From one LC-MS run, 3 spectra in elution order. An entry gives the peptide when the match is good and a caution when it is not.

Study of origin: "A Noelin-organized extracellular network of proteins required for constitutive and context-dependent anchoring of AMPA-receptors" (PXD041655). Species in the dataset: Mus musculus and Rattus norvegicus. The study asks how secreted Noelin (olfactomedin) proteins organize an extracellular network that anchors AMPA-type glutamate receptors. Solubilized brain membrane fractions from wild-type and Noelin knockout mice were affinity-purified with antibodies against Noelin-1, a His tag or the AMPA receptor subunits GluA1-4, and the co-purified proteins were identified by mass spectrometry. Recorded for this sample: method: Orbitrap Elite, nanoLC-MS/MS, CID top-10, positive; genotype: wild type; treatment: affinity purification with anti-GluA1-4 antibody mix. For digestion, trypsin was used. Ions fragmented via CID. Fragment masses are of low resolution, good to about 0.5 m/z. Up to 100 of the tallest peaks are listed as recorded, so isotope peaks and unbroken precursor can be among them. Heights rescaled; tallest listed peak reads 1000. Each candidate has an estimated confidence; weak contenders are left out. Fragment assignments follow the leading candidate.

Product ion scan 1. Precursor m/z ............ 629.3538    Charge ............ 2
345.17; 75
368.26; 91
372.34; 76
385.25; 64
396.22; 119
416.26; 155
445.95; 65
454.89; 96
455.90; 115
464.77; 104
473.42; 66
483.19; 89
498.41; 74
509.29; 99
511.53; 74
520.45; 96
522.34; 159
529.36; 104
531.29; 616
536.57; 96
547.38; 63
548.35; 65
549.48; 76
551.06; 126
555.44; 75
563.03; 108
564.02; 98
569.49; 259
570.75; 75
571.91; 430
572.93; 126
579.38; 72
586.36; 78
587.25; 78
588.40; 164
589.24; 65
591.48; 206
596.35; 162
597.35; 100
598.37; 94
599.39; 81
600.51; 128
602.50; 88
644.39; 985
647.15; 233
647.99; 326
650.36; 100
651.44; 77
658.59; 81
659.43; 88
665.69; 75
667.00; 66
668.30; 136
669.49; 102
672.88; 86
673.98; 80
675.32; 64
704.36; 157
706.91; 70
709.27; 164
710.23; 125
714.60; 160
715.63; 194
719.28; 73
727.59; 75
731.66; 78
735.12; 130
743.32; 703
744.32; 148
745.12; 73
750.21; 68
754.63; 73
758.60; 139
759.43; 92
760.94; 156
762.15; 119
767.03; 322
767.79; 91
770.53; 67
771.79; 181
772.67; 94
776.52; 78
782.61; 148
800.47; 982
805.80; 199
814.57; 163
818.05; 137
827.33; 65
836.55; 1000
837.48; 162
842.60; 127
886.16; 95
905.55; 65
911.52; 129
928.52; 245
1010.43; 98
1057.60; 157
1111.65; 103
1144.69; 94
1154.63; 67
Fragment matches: [(372.34, "y6 2+"), (416.26, "y3"), (464.77, "y8 2+"), (529.36, "y9 2+"), (531.29, "y4"), (586.36, "a6"), (596.35, "b6-H2O"), (644.39, "y5"), (743.32, "y6"), (744.32, "y6 iso1"), (800.47, "y7"), (911.52, "y8-NH3"), (928.52, "y8"), (1057.60, "y9"), (1111.65, "b10"), (1144.69, "y10")]
Proposed peptide: LSEQGVLDK(+27.99)LK
Certainty: 75%
Other possibilities: LSEQGVLDKLK(+27.99) (15%)

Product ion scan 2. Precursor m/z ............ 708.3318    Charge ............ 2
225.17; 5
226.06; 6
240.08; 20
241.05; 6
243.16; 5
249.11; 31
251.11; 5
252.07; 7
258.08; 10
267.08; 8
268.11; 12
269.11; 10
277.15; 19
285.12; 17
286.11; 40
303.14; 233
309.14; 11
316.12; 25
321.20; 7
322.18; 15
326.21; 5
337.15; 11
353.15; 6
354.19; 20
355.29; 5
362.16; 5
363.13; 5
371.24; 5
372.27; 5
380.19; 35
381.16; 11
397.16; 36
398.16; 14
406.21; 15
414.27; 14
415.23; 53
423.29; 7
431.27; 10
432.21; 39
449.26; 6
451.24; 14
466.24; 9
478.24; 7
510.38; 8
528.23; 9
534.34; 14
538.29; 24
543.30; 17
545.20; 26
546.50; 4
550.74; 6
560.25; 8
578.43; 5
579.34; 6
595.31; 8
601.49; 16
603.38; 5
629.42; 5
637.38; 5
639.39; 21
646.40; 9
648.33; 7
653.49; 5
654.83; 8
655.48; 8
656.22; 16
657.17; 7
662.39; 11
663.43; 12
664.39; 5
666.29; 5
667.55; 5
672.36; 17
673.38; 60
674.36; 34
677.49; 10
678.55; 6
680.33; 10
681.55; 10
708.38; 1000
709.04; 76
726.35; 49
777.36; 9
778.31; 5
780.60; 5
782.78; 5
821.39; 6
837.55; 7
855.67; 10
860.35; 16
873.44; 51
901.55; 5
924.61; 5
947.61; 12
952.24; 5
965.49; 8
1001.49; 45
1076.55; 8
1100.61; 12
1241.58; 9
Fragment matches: [(316.12, "b3"), (322.18, "y2"), (397.16, "b4-H2O"), (415.23, "b4"), (451.24, "y3"), (538.29, "y4"), (543.30, "b5"), (639.39, "y5"), (662.39, "a6"), (672.36, "b6-H2O"), (673.38, "b6-NH3"), (674.36, "b6-NH3 iso1"), (726.35, "y6"), (777.36, "b7"), (778.31, "b7 iso1"), (860.35, "b8-H2O"), (873.44, "y7"), (965.49, "b9"), (1001.49, "y8"), (1076.55, "b10-H2O"), (1100.61, "y9"), (1241.58, "b11")]
Proposed peptide: (+27.99)-VGMVQFSTSEFR
Certainty: 85%
Error: -4.3 ppm | Bond coverage: 9 of 11

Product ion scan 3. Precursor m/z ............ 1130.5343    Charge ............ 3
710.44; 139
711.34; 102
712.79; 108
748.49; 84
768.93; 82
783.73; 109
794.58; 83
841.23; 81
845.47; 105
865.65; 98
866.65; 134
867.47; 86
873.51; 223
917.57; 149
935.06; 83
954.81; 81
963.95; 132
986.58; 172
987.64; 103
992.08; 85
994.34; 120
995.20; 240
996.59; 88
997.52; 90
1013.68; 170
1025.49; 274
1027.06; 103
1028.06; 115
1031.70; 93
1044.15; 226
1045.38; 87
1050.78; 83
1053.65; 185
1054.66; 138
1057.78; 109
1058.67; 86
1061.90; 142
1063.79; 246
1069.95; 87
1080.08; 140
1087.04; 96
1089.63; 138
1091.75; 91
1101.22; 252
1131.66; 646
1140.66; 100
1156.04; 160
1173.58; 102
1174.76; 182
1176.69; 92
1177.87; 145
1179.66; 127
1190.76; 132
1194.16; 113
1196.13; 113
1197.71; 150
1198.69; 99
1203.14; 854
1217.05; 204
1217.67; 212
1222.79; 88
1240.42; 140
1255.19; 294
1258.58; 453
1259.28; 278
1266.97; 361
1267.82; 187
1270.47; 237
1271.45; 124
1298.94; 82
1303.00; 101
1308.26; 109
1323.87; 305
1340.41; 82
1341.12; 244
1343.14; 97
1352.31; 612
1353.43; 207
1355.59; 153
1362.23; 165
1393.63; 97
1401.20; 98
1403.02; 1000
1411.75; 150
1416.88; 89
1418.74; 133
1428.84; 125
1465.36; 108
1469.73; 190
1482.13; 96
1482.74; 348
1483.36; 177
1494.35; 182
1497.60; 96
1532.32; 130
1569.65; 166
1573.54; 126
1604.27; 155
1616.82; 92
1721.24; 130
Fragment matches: none made
Proposed peptide: no peptide assigned